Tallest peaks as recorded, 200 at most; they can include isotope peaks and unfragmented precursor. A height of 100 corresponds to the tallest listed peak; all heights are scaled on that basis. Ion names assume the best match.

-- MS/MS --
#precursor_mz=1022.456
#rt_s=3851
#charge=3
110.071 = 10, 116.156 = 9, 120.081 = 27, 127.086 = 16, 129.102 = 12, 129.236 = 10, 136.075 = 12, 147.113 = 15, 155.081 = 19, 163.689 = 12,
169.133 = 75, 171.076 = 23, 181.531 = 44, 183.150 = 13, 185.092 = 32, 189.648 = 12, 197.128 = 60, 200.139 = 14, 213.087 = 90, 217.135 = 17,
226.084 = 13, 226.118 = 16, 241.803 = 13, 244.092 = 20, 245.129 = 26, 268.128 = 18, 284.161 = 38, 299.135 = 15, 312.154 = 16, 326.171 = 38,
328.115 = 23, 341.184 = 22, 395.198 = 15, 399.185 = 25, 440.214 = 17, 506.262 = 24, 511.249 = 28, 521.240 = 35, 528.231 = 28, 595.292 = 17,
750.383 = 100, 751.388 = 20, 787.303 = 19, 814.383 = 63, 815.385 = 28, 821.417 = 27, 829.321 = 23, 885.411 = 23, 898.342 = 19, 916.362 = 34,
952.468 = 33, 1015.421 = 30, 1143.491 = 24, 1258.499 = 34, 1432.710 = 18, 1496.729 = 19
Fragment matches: 120.081 is imm(F), 129.102 is y1-H2O, 147.113 is y1, 185.092 is b2, 284.161 is b3, 312.154 is int PVD, 326.171 is int PVE, 328.115 is int DPD, 341.184 is int ATAP, 399.185 is b4, 440.214 is int VQDP, 506.262 is y4-CH4SO, 511.249 is int PVENA, 521.240 is int PFFE, 528.231 is b5, 750.383 is y6-CH4SO, 751.388 is y6-CH4SO 13C, 787.303 is b8, 814.383 is y6, 815.385 is y6 13C, 821.417 is y7-CH4SO, 885.411 is y7, 898.342 is b9-H2O, 916.362 is b9, 1015.421 is b10, 1143.491 is b11, 1258.499 is b12, 1432.710 is y13-CH4SO, 1496.729 is y13
Proposed peptide: SPVDESGDEVQDPDVPVENATAPFFEM[+15.9949]K
Posterior probability: 0.90
PTMs: oxidation on M27; Formula: C132H197N31O51S; Calculated monoisotopic mass: 3064.3495 Da; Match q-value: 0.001; Neutral mass: 3064.346 Da; Stretches of unproven order: S1-P2, S6-D8, P13-V15, P16-T21, P23-M27

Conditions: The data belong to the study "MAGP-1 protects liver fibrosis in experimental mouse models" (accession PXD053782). The sample was taken from Mus musculus. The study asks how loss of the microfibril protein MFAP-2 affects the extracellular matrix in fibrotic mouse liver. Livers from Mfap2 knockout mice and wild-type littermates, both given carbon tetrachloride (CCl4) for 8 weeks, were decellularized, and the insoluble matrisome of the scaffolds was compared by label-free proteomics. The sample: material: liver extracellular matrix scaffold; genotype: wild type (Mfap2+/+ littermate); treatment: carbon tetrachloride (CCl4) injection; time: 8 weeks of CCl4; extract: decellularized insoluble matrix, in-solution digest. Proteolysis: trypsin. MS/MS on LTQ Orbitrap Elite, fragmentation by HCD.